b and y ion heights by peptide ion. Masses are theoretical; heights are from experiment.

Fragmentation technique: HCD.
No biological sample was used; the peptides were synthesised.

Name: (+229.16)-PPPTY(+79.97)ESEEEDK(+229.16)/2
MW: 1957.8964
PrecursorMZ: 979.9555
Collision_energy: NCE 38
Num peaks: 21
327.223 19 b1
376.276 100 y1
424.276 5 b2
491.303 25 y2
620.345 13 y3
622.376 6 b4
749.388 13 y4
768.321 4 y10²⁺
816.848 19 y11²⁺
878.430 6 y5
965.462 15 y6
994.448 6 b6
1081.480 2 b7
1094.505 6 y7
1210.523 4 b8
1337.535 3 y8
1339.566 3 b9
1468.608 3 b10
1535.635 14 y10
1583.635 11 b11
1632.688 25 y11

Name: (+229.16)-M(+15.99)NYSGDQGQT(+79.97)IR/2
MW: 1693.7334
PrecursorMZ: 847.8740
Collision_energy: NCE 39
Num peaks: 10
175.119 100 y1
288.203 100 y2
377.206 11 b1
491.249 8 b2
654.312 8 b3
741.344 8 b4
798.365 4 b5
913.392 15 b6
1041.451 5 b7
1098.472 4 b8

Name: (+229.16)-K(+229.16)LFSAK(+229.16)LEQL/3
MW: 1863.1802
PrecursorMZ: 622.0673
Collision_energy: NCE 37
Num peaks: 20
132.102 14 y1
260.160 17 y2
294.218 72 b1²⁺
350.760 64 b2²⁺
389.203 8 y3
424.294 100 b3²⁺
467.810 53 b4²⁺
503.328 19 b5²⁺
587.428 64 b1
681.957 56 b6²⁺
700.512 8 b2
738.499 25 b7²⁺
803.021 61 b8²⁺
859.545 19 y5
867.050 11 b9²⁺
930.582 17 y6
1005.650 14 b5
1017.614 44 y7
1164.683 22 y8
1277.767 14 y9

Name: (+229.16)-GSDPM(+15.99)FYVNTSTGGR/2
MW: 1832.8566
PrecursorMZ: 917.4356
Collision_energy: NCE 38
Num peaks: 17
175.119 6 y1
232.140 1 y2
287.192 6 b1
289.162 4 y3
374.224 7 b2
390.210 3 y4
477.242 5 y5
489.251 100 b3
578.289 3 y6
586.303 1 b4
692.332 3 y7
733.339 2 b5
791.401 3 y8
880.407 1 b6
954.464 3 y9
1101.532 3 y10
1345.620 1 y12

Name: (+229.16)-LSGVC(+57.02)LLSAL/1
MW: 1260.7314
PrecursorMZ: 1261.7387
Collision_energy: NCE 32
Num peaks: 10
343.254 32 b1
430.286 23 b2
487.308 33 b3
586.376 60 b4
676.370 1 y6
746.407 96 b5
859.491 100 b6
972.575 91 b7
1059.607 53 b8
1130.644 22 b9

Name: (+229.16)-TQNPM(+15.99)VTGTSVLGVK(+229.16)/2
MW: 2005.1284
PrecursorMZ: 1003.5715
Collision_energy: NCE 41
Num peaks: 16
331.218 46 b1
376.276 91 y1
459.276 63 b2
475.344 23 y2
532.366 79 y3
573.319 100 b3
645.450 49 y4
670.372 11 b4
744.518 15 y5
817.408 10 b5
831.550 23 y6
916.476 5 b6
932.598 4 y7
989.619 35 y8
1090.667 31 y9
1189.735 5 y10

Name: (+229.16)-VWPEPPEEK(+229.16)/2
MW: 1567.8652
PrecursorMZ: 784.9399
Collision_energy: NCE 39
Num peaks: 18
329.239 88 b1
366.210 5 y4²⁺
376.276 18 y1
414.737 20 y5²⁺
505.318 13 y2
515.318 43 b2
612.371 1 b3
620.824 3 y8²⁺
634.361 5 y3
731.414 24 y4
741.413 21 b4
828.466 100 y5
838.466 1 b5
957.509 5 y6
1054.562 28 y7
1064.561 1 b7
1193.604 2 b8
1240.641 10 y8

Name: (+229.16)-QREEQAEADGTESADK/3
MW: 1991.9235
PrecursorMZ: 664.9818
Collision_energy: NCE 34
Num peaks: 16
147.113 33 y1
262.140 44 y2
333.177 22 y3
386.711 22 b4²⁺
420.209 33 y4
550.780 33 b7²⁺
586.299 11 b8²⁺
643.812 100 b9²⁺
672.323 33 b10²⁺
707.321 22 y7
722.847 44 b11²⁺
787.368 78 b12²⁺
830.884 44 b13²⁺
866.403 22 b14²⁺
893.385 11 y9
923.916 56 b15²⁺

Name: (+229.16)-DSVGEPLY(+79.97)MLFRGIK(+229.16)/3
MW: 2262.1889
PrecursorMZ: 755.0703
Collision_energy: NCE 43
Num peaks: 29
345.197 60 b1
351.745 9 y4²⁺
376.276 51 y1
425.279 16 y5²⁺
432.229 47 b2
481.821 7 y6²⁺
489.360 11 y2
531.298 28 b3
546.381 55 y3
588.319 34 b4
668.856 4 y8²⁺
702.482 3 y4
717.362 100 b5
773.925 38 y10²⁺
814.414 5 b6
838.446 1 y11²⁺
849.551 4 y5
859.415 4 b12²⁺
866.957 10 y12²⁺
887.925 3 b13²⁺
916.491 3 y13²⁺
927.498 19 b7
944.468 2 b14²⁺
960.007 7 y14²⁺
962.635 3 y6
1093.675 4 y7
1170.528 5 b8
1301.569 3 b9
1546.842 2 y10